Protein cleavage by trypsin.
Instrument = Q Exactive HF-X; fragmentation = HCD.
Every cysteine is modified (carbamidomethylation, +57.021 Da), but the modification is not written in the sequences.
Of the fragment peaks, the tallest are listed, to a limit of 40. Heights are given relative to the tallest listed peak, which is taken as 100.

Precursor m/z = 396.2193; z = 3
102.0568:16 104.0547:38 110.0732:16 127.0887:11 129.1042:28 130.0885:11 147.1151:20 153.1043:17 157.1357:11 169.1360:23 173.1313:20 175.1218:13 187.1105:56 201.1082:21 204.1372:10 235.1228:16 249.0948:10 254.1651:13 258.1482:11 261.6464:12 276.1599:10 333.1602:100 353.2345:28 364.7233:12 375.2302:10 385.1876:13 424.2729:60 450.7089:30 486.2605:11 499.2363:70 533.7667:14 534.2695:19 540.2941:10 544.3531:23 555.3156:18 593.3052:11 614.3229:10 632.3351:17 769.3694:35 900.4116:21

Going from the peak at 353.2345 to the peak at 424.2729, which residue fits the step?
Here the gap is 71.0384, a match for alanine (A) with its residue mass of 71.0371.

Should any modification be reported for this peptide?
No reportable modification.

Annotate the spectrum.
E immonium 102.0568
M immonium 104.0547
y1-H2O+ 129.1042
y1-NH3+ 130.0885
y1+ 147.1151
b2+ 254.1651
y2-H2O+ 258.1482
y2+ 276.1599
b3+ 353.2345
y3+ 375.2302
b4+ 424.2729
y4-NH3+ 486.2605
b5+ 555.3156
y5-H2O+ 614.3229
y5+ 632.3351

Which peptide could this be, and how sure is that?
RPVAMEQVEK (very strong, 99%)